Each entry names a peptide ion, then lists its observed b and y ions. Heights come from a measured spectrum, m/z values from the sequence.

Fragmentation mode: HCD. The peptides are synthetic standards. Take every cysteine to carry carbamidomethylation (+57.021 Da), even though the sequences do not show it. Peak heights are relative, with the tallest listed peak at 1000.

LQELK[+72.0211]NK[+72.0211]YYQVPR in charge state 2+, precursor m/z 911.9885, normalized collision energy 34
175.119=351[y1] 242.150=689[b2]
272.172=941[y2] 371.193=688[b3]
371.240=263[y3] 484.277=73[b4]
499.299=255[y4] 662.362=456[y5]
684.393=34[b5] 791.417=108[y11++]
825.425=535[y6] 998.552=31[b7]
1025.542=404[y7] 1139.584=1000[y8]
1324.678=48[b9] 1339.700=671[y9]
1452.785=318[y10] 1581.827=406[y11]

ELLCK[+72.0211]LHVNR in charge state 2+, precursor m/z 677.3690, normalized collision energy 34
175.119=1000[y1] 243.134=391[b2]
289.162=192[y2] 356.218=74[b3]
388.230=231[y3] 419.748=49[y6++]
525.289=555[y4] 638.373=386[y5]
838.489=387[y6]

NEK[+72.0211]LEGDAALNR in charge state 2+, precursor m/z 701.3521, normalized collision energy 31
175.119=631[y1] 244.093=204[b2]
289.162=95[y2] 402.246=102[y3]
423.209=21[y8++] 444.209=1000[b3]
473.283=57[y4] 544.320=297[y5]
557.293=42[b4] 579.809=92[y10++]
659.347=87[y6] 716.369=672[y7]
845.411=972[y8] 858.384=6[b7]
929.421=8[b8] 958.495=891[y9]
1158.611=202[y10] 1287.654=8[y11]

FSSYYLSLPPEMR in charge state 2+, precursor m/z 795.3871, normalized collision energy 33
175.119=783[y1] 235.108=153[b2]
306.159=226[y2] 485.203=43[b4]
532.255=86[y4] 629.308=1000[y5]
721.853=102[y12++] 742.392=115[y6]
829.424=479[y7] 942.508=286[y8]
1105.571=164[y9]